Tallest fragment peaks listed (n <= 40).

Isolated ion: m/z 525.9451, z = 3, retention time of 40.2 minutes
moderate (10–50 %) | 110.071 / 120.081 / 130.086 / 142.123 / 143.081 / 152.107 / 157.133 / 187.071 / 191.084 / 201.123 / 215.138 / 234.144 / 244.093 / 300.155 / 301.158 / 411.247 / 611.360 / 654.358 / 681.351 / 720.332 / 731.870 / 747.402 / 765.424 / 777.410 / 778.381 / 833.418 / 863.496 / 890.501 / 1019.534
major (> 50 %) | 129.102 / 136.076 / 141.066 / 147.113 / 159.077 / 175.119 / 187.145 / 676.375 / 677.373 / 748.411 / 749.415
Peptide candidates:
* LTGADVELTK[Carbamidomethyl]QTDK	70%
* none of these	30%
Marked peaks: 147.113 (y1+), 777.410 (y6+), 890.501 (y7+), 1019.534 (y8+), 681.351 (y12++), 731.870 (y13++), 215.138 (b2+), 129.102 (y1-H2O+), 130.086 (y1-NH3+), 187.145 (a2+), 244.093 (int(GAD))

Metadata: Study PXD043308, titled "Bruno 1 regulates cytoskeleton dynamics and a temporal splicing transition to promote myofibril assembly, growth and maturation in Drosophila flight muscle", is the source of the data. Species of origin: Drosophila melanogaster. Experimental condition: material: flight muscle. Enzyme used for proteolysis: trypsin. The instrument was Q Exactive HF, and the fragmentation method was HCD.